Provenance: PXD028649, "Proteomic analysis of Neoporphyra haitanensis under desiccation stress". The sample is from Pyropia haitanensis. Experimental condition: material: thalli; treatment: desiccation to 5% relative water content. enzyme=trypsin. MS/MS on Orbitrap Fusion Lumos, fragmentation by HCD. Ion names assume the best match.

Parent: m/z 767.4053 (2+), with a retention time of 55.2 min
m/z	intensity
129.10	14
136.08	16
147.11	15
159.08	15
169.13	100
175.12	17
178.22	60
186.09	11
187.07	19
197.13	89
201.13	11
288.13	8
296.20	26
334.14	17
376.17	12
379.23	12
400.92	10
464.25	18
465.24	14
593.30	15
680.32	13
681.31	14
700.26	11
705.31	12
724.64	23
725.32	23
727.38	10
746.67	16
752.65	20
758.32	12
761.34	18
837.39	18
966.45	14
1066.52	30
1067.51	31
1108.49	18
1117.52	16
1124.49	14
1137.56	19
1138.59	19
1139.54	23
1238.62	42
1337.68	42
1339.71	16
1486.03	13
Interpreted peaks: 147.11 is y1 | 464.25 is y4 | 593.30 is y5 | 1066.52 is y9 | 1137.56 is y10 | 1238.62 is y11 | 1337.68 is y12 | 197.13 is b2 | 296.20 is b3 | 129.10 is y1-H2O | 379.23 is b4-H2O | 169.13 is a2
Likeliest peptide: PVVTATQMLESMVK
ID confidence: 99%
Mods: none | Calculated monoisotopic mass: 1532.7942 Da | Matched intensity: 43% | Cleavages seen: 7 of 13 | From protein: Uncharacterized protein (I4F81_012097, A0ACC3CHH7) | Location: 296-309 | Residues whose order the peaks leave open: P1-V2, T6-L9, S11-V13